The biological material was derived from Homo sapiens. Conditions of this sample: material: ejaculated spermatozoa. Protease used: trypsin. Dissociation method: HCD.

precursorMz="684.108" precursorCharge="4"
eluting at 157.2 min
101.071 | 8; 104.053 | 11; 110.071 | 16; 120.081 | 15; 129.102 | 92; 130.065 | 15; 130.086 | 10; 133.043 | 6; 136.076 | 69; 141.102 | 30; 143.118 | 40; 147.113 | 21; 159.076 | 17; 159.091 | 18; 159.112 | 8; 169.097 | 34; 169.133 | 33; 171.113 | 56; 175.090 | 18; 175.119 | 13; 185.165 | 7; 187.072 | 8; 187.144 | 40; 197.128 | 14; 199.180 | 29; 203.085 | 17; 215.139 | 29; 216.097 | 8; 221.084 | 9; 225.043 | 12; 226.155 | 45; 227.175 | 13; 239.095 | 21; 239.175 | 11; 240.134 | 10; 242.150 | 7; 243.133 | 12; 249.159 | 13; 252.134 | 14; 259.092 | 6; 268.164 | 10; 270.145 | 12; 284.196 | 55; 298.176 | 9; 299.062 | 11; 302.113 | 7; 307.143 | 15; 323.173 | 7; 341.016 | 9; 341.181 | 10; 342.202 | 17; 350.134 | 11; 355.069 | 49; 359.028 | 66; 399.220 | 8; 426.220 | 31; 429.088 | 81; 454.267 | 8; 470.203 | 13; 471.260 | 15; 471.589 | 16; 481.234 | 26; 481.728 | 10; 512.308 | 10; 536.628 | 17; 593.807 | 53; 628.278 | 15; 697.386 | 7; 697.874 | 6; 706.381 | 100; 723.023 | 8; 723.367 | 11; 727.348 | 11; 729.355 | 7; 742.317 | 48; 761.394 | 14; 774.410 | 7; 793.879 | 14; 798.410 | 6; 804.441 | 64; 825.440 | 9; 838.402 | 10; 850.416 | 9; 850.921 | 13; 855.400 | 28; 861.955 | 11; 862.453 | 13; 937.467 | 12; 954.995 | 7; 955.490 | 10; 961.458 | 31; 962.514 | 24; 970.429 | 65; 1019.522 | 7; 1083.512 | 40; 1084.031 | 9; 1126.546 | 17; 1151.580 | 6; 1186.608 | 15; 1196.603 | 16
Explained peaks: [(175.119, "y1 +R"), (426.220, "y3 +HN"), (628.278, "y5 +SD"), (727.348, "y6 +V"), (961.458, "y8 +PH"), (481.234, "y8++"), (1186.608, "y10 +PK"), (593.807, "y10++"), (706.381, "y12++ +PK"), (471.260, "y12+++"), (804.441, "y14++ +PV"), (536.628, "y14+++"), (861.955, "y15++ +D"), (954.995, "y16++ +W"), (1019.522, "y17++ +E"), (1084.031, "y18++ +E"), (723.023, "y18+++"), (798.410, "y20+++ +LL"), (169.097, "b2 +AP"), (240.134, "b3 +A"), (341.181, "b4 +T"), (454.267, "b5 +L"), (825.440, "b8 +LEE"), (1126.546, "b10 +WD"), (774.410, "b14++"), (697.874, "y12-NH3++"), (323.173, "b4-H2O"), (141.102, "a2"), (252.134, "internal PAT-H2O"), (270.145, "internal PAT"), (110.071, "imm H"), (159.091, "imm W"), (862.453, "y15++ 13C"), (955.490, "y16++ 13C")]
Candidates, best first: {"APATLLEEWDPVPKPKPHVSDHNR": 0.99}
Formula: C123H189N35O36 | Bonds covered: 16 of 23 | Species: Homo sapiens | Measured neutral mass: 2732.403 Da